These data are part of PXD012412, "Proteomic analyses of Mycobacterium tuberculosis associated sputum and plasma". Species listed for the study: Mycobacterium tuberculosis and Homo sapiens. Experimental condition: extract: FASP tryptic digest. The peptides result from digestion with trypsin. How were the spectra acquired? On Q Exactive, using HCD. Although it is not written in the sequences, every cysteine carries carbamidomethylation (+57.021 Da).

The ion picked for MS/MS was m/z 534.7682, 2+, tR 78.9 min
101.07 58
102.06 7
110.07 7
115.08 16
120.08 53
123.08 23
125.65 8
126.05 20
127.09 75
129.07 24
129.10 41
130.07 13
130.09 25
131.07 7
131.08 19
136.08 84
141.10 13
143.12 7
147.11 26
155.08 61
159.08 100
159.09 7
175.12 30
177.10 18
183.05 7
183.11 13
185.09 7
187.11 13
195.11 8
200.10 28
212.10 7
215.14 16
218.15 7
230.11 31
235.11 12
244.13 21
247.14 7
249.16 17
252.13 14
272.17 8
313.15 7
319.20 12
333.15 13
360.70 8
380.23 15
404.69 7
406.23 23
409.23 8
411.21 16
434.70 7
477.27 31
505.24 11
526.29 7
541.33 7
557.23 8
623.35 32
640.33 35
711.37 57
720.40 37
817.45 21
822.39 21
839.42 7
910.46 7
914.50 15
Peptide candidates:
1. TGAQAYASTAK, confident, 99%
Modifications: none
Elemental formula: C45H73N13O17
Matched intensity: 44%
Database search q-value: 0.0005
Cleavage: one end was not made by the enzyme
Order taken from the database: T1-G2
Peak labels: 147.11: y1+; 218.15: y2+; 319.20: y3+; 406.23: y4+; 477.27: y5+; 640.33: y6+; 711.37: y7+; 839.42: y8+; 910.46: y9+; 159.08: b2+; 230.11: b3+; 129.10: y1-H2O+; 130.09: y1-NH3+; 822.39: y8-NH3+; 411.21: y8-H2O++; 212.10: b3-H2O+; 131.08: a2+; 101.07: Imm-Q; 136.08: Imm-Y